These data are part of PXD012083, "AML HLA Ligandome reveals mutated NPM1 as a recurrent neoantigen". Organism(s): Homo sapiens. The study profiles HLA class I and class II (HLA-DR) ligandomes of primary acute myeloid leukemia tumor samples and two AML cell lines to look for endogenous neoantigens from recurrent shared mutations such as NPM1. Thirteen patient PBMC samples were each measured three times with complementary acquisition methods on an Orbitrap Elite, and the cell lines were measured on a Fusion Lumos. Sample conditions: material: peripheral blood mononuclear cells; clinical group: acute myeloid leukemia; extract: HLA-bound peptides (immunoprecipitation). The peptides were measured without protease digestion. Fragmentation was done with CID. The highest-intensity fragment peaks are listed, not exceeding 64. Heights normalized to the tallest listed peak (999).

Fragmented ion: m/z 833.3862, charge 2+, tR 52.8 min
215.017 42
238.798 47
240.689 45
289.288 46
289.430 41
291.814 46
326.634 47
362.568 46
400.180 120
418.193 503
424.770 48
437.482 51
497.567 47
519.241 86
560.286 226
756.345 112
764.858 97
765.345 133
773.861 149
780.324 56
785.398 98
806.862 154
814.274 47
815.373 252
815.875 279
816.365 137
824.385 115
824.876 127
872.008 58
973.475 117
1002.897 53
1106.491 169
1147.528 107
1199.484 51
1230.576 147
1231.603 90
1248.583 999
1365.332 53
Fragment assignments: 400.180 is y4-H2O, 418.193 is y4, 519.241 is y5, 560.286 is b5, 764.858 is b15-H2O++, 765.345 is b15-NH3++, 773.861 is b15++, 780.324 is y8, 785.398 is b7, 824.385 is p-H2O++, 824.876 is p-NH3++, 973.475 is b9, 1106.491 is y11, 1147.528 is b11, 1230.576 is b12-H2O, 1248.583 is b12
Possible identities:
- DHPPLPQTSSSTPSNT, probability 90%
PTMs: none
Formula: C69H108N20O28
Theoretical neutral mass: 1664.7642 Da
Error: -3.8 ppm
Share of listed intensity explained: 64%
Bonds covered: 7 of 15
From protein: Myeloid cell nuclear differentiation antigen (MNDA, P41218)
Neutral mass: 1664.758 Da
Order not shown by the fragments: D1-L5, P6-Q7, P13-N15